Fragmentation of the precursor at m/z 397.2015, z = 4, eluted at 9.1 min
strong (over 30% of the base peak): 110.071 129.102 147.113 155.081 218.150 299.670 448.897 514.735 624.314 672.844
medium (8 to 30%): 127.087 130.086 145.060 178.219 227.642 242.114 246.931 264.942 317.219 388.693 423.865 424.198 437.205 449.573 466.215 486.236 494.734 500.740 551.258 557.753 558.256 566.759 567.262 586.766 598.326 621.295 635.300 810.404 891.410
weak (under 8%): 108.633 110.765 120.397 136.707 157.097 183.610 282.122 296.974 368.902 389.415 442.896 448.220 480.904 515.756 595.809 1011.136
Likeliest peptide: SPGPGHRSPDSGHVAK
Confidence: 0.99
Modified residues: none | Calculated mass: 1584.7757 Da | Cleavages seen: 9 of 15 | Peptide ends: one end was not made by the enzyme | Order not shown by the fragments: S1-G3, H6-S8, P9-D10, S11-G12
Peaks accounted for: Imm-H (110.071); int PG-CO (127.087); y1-H2O (129.102); y1-NH3 (130.086); int SG (145.060); y1 (147.113); int PG (155.081); a2 (157.097); y2 (218.150); y4++ (227.642); b3 (242.114); int SGH (282.122); y6++ (299.670); y3 (317.219); b8++ (388.693); b13+++ (423.865); b13+++ iso1 (424.198); y13+++ (448.897); b10++ (494.734); b12-H2O++ (557.753); b12-NH3++ (558.256); b12++ (566.759); y11++ (595.809); y6 (598.326); y12++ (624.314); b13++ (635.300); y13++ (672.844); y8 (810.404)

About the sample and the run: Acquired on Orbitrap Fusion ETD with HCD. No biological sample was used; the peptides were synthesised.